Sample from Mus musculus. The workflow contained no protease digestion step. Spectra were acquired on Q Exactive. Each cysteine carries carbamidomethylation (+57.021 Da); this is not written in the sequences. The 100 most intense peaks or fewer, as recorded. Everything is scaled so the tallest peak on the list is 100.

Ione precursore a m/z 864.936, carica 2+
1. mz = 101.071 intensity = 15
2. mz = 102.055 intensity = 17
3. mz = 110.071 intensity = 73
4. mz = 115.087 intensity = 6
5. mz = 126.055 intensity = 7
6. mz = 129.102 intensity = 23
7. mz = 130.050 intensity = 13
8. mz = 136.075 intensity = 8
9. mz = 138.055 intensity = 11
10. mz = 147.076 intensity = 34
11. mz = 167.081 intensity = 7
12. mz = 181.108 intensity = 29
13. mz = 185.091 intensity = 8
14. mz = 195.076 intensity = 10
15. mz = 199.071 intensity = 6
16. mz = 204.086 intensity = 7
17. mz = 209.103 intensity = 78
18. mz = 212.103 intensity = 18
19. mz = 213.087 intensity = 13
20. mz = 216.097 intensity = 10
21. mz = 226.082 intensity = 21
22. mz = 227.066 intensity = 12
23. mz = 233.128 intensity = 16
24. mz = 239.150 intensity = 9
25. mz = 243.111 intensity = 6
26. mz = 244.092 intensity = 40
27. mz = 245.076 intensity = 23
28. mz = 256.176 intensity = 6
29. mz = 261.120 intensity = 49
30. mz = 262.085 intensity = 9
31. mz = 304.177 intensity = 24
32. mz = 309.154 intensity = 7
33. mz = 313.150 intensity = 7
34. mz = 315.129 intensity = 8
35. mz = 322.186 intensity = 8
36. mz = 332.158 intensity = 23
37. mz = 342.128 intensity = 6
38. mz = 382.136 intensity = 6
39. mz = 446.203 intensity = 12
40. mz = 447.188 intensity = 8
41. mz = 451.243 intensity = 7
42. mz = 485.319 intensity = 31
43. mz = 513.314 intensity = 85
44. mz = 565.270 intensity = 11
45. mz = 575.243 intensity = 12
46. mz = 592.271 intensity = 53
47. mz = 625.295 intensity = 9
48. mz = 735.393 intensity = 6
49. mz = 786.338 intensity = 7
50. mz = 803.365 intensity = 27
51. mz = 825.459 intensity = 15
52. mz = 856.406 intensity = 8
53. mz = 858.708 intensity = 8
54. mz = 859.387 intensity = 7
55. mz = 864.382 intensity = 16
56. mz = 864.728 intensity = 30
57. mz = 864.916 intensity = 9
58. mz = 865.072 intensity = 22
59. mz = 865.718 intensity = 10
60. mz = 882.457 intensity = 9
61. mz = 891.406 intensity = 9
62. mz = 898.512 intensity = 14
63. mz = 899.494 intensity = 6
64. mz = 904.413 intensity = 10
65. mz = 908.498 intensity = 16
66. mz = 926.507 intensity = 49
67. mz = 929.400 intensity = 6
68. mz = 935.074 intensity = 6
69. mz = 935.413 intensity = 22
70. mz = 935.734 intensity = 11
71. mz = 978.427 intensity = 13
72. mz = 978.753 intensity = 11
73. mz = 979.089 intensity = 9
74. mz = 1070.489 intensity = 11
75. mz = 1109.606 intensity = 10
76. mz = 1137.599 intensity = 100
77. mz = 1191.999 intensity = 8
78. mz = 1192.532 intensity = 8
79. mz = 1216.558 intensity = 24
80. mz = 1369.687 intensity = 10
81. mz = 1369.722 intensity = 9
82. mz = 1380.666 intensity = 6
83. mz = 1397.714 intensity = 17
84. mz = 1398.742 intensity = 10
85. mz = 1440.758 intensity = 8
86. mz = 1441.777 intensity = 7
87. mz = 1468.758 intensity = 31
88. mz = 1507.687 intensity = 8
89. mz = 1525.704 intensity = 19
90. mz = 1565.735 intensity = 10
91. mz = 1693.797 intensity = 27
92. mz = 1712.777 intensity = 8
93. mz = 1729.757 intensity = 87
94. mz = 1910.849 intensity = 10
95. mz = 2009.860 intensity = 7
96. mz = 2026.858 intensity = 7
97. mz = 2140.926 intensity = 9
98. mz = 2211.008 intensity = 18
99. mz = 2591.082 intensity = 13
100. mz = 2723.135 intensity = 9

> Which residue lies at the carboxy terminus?
Glutamine, written Q.

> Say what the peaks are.
y1	147.08
y2	261.12
y3	332.16
y5	592.27
y7	803.37
y8	904.41
y11	1216.56
b2	256.18
b5	513.31
b8	825.46
b9	926.51
b11	1137.60
b13	1397.71
b14	1468.76
y1-NH3	130.05
y2-NH3	244.09
y3-NH3	315.13
y5-NH3	575.24
y7-NH3	786.34
b2-NH3	239.15
b9-H2O	908.50
a5	485.32
a9	898.51
a11	1109.61
a13	1369.72
a14	1440.76
internal PNP	309.15
internal PSQ	313.15
internal NPYA	446.20
internal PSQTPN	625.30
imm. Q	101.07
imm. Y	136.08

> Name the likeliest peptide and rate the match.
VRTGVPSQTPNPYANQ 99%

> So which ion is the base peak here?
Peak m/z 1137.599 -> b11: the first 11 residues (VRTGVPSQTPN), charge 1+.

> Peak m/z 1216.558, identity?
m/z 1216.558 is due to y11, that is, the last 11 residues (PSQTPNPYANQ), charge 1+.

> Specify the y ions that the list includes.
y1, y2, y3, y5, y7, y8 and y11.